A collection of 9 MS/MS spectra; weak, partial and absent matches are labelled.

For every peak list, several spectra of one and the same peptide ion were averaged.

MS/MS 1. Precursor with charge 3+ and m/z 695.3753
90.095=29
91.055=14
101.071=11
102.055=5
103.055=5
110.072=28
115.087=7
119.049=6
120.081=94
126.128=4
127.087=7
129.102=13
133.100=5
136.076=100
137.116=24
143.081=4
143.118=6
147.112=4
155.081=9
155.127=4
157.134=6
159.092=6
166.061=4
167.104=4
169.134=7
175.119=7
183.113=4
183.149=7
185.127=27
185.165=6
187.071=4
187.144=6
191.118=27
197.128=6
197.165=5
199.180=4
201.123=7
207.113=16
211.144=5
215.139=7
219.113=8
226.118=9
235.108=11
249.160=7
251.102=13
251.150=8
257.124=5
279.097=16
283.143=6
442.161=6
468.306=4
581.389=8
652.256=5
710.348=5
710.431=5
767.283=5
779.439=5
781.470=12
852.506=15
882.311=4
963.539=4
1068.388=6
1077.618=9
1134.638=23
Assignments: [(155.127, "y1 +K(+8)"), (779.439, "y7"), (251.150, "b2 +LH"), (137.116, "y1-H2O"), (102.055, "Imm-E"), (110.072, "Imm-H")]
Best hit: LHIGDGLDNGVTIGPLIDEK(+8)
Certainty: 60%

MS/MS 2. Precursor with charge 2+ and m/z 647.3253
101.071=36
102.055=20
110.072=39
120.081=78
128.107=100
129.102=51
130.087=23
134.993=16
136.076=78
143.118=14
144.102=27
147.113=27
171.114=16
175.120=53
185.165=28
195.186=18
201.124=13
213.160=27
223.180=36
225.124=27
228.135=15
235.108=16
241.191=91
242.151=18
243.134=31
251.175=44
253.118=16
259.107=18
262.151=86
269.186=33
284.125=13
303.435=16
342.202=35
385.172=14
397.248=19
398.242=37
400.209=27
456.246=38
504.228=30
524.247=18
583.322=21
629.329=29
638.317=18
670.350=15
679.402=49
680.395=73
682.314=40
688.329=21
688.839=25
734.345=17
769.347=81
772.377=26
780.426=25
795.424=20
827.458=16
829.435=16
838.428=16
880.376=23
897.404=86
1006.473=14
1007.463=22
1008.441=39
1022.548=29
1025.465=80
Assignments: [(175.120, "y1 +R"), (262.151, "y2 +S"), (524.247, "y4 +FD"), (682.314, "y6 +GT"), (769.347, "y7 +S"), (897.404, "y8 +Q"), (1025.465, "y9 +Q"), (269.186, "b2 +(ac)-LL"), (397.248, "b3 +Q"), (880.376, "y8-NH3"), (1007.463, "y9-H2O"), (1008.441, "y9-NH3"), (504.228, "y9-H2O++"), (251.175, "b2-H2O"), (128.107, "a1"), (241.191, "a2"), (638.317, "p-H2O++"), (242.151, "internal LQ"), (101.071, "Imm-Q"), (120.081, "Imm-F")]
Best hit: (ac)-LLQQSGTFDSR
Certainty: 99%
Protein match: Large ribosomal subunit assembly factor BipA (bipA, P0DTT0) | Residues: 25-35

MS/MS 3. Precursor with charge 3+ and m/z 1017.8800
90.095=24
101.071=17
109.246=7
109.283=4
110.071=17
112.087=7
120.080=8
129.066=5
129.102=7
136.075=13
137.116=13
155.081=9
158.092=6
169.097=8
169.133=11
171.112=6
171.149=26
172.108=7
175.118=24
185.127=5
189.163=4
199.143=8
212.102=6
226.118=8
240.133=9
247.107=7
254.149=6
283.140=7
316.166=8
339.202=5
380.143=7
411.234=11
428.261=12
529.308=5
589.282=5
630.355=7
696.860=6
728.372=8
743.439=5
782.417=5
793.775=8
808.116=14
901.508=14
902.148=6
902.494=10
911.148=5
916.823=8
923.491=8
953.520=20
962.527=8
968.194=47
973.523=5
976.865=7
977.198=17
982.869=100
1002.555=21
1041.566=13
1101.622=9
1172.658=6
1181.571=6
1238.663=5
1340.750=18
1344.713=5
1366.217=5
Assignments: [(175.118, "y1 +R"), (428.261, "y4 +PVG"), (529.308, "y5 +T"), (630.355, "y6 +T"), (743.439, "y7 +L"), (901.508, "y9 +GT"), (1002.555, "y10 +T"), (1101.622, "y11 +V"), (1172.658, "y12 +A"), (1340.750, "y14 +PA"), (199.143, "b2 +VV"), (923.491, "b8"), (158.092, "y1-NH3"), (411.234, "y4-NH3"), (171.149, "a2"), (240.133, "internal PAA"), (254.149, "internal PVG"), (339.202, "internal PAAV"), (112.087, "Imm-R-NH3")]
Best hit: VVPNDREITM(cam)RELTPAAVTGTLTTPVGR
Certainty: 70%
Lower-ranked matches: VVPNDREITMRE(cam)LTPAAVTGTLTTPVGR, 15%
The site of the modification is ambiguous.
Protein match: Aspartate-semialdehyde dehydrogenase (asd, P0A9Q9) | Residues: 304-331

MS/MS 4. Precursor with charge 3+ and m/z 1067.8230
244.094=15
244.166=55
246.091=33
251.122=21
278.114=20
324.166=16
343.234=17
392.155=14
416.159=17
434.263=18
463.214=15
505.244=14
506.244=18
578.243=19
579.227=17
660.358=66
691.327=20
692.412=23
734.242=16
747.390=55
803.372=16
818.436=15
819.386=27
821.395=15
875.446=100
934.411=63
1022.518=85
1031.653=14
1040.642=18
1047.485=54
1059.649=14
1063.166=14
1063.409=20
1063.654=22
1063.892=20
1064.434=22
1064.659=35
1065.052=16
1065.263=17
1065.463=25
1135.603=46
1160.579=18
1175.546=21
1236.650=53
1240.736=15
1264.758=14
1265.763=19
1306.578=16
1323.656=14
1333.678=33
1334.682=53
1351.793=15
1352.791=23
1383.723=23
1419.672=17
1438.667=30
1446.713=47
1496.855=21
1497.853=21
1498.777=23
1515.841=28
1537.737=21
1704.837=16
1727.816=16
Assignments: [(434.263, "y4"), (660.358, "y6 +PE"), (747.390, "y7 +S"), (818.436, "y8 +A"), (875.446, "y9 +G"), (1022.518, "y10 +F"), (1135.603, "y11 +L"), (1236.650, "y12 +T"), (1383.723, "y13 +F"), (1727.816, "y16 +DND")]
Best hit: KSNPSPYM(ox)FFMQDNDFTLFGASPESSLK
Certainty: 50%
Lower-ranked matches: KSNPSPYMFFM(ox)QDNDFTLFGASPESSLK, 35%
The site of the modification is ambiguous.
Protein match: Anthranilate synthase component 1 (trpE, P00895) | Residues: 286-313

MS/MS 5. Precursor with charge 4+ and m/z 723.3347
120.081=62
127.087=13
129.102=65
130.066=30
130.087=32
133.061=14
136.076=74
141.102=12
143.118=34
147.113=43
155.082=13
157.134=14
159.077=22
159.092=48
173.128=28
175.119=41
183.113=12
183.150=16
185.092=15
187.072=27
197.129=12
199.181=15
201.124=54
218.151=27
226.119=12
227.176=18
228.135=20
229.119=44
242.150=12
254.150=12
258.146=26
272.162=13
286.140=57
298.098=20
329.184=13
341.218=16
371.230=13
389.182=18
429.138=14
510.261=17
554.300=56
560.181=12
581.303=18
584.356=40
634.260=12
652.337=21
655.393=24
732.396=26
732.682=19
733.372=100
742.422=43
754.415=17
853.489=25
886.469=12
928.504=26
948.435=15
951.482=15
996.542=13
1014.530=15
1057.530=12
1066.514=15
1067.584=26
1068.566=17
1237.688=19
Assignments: [(147.113, "y1 +K"), (218.151, "y2 +A"), (510.261, "y4 +YE"), (581.303, "y5 +A"), (652.337, "y6 +A"), (951.482, "y9 +DAI"), (1066.514, "y10 +D"), (298.098, "b2 +HC(cam)"), (429.138, "b3 +M"), (129.102, "y1-H2O"), (130.087, "y1-NH3"), (201.124, "y2-NH3"), (329.184, "y3-H2O"), (254.150, "internal GLT-H2O"), (258.146, "internal SIG"), (272.162, "internal GLT"), (286.140, "internal GLD"), (371.230, "internal SIGL"), (136.076, "Imm-Y")]
Best hit: HC(cam)MM(ox)NGLDSIGLTLQHDDAIAAYEAK
Certainty: 70%
Lower-ranked matches: HC(cam)M(ox)MNGLDSIGLTLQHDDAIAAYEAK, 10%
The site of the modification is ambiguous.
Protein match: 3-isopropylmalate dehydratase small subunit (leuD, P30126) | Residues: 170-195

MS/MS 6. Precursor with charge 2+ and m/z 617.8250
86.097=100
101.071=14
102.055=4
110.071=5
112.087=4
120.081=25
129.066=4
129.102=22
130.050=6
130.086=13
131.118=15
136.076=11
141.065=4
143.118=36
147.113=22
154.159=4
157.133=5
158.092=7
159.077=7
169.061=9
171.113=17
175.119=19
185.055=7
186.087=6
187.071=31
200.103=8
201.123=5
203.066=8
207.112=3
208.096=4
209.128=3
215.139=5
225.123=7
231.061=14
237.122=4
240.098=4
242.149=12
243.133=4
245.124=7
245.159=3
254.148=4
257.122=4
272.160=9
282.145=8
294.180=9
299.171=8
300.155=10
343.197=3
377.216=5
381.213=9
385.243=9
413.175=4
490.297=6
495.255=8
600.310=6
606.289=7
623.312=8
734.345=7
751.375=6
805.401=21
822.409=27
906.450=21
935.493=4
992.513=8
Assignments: [(147.113, "y1 +K"), (294.180, "y2 +F"), (381.213, "y3 +S"), (495.255, "y4 +N"), (623.312, "y5 +Q"), (751.375, "y6 +Q"), (822.409, "y7 +A"), (935.493, "y8 +I"), (992.513, "y9 +G"), (243.133, "b2 +LQ(deam)"), (300.155, "b3 +G"), (129.102, "y1-H2O"), (130.086, "y1-NH3"), (606.289, "y5-NH3"), (734.345, "y6-NH3"), (225.123, "b2-H2O"), (282.145, "b3-H2O"), (215.139, "a2"), (272.160, "a3"), (143.118, "internal GI-CO"), (159.077, "internal Q(deam)G-CO"), (171.113, "internal GI"), (187.071, "internal Q(deam)G"), (200.103, "internal AQ"), (242.149, "internal GIA"), (257.122, "internal QQ"), (86.097, "Imm-L/I"), (101.071, "Imm-Q"), (120.081, "Imm-F")]
Best hit: LQ(deam)GIAQQNSFK
Certainty: 99%

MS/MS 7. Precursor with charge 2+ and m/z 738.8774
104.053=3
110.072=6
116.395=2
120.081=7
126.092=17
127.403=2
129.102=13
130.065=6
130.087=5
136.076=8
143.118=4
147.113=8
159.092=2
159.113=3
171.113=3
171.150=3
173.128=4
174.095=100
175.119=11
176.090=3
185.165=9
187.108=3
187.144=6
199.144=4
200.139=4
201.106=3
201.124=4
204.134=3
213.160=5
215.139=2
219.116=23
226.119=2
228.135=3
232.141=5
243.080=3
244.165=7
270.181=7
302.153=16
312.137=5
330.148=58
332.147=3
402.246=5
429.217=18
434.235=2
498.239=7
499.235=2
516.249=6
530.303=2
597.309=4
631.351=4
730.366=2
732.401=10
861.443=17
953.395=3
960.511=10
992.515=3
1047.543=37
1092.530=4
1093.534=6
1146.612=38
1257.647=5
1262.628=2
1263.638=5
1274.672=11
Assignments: [(175.119, "y1 +R"), (232.141, "y2 +G"), (402.246, "y4 +GL"), (530.303, "y5 +Q"), (631.351, "y6 +T"), (732.401, "y7 +T"), (861.443, "y8 +E"), (960.511, "y9 +V"), (1047.543, "y10 +S"), (1146.612, "y11 +V"), (1274.672, "y12 +Q"), (1257.647, "y12-NH3"), (499.235, "b4-H2O"), (730.366, "p-NH3++"), (228.135, "internal GLG"), (332.147, "internal ETT"), (104.053, "Imm-M")]
Best hit: (pam)-MQVSVETTQGLGR
Certainty: 99%
Protein match: Trigger factor (tig, P0A850) | Residues: 1-13

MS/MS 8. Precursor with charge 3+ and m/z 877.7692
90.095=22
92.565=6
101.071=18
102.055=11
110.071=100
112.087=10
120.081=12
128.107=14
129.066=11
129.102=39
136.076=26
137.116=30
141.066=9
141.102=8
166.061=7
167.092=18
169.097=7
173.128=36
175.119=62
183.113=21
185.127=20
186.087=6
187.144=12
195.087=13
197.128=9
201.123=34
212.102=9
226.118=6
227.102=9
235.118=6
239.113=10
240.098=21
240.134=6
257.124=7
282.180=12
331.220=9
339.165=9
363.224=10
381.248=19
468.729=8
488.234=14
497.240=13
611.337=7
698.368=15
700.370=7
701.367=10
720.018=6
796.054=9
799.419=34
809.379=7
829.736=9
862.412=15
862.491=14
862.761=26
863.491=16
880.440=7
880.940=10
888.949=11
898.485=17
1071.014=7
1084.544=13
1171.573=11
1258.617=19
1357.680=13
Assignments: [(101.071, "Imm-Q"), (102.055, "Imm-E")]
Best hit: (prop)-QQVTQTMNAGIVSSGEVTSTEPVR(prop)
Certainty: 60%
Lower-ranked matches: DFWDGPM(ox)VIKGILDPEDARDAVR, 15%
More than one sequence is compatible with the scan.

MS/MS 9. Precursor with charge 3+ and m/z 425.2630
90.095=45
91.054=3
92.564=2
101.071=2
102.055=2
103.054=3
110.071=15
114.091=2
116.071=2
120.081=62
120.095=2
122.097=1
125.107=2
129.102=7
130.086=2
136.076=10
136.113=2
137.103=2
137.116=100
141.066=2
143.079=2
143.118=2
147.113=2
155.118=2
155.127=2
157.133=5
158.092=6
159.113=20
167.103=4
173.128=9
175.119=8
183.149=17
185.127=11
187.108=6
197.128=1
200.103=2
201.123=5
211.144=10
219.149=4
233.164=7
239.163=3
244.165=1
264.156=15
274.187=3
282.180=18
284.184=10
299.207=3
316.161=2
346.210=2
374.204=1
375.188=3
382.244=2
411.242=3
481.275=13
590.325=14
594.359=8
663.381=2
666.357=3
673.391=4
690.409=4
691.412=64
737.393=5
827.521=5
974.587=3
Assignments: [(185.127, "y1 +R(+10)"), (282.180, "y2 +P"), (481.275, "y4 +AQ"), (594.359, "y5 +I"), (691.412, "y6 +P"), (346.210, "y6++"), (827.521, "y7 +K(+8)"), (974.587, "y8 +F"), (201.123, "b2 +LS"), (173.128, "a2"), (101.071, "Imm-Q"), (120.081, "Imm-F")]
Best hit: LSVFK(+8)PIAQPR(+10)
Certainty: 99%
Protein match: Phosphate acetyltransferase (pta, P0A9M8) | Residues: 34-44

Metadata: Sampled organism(s): Escherichia coli. Fragmented using HCD.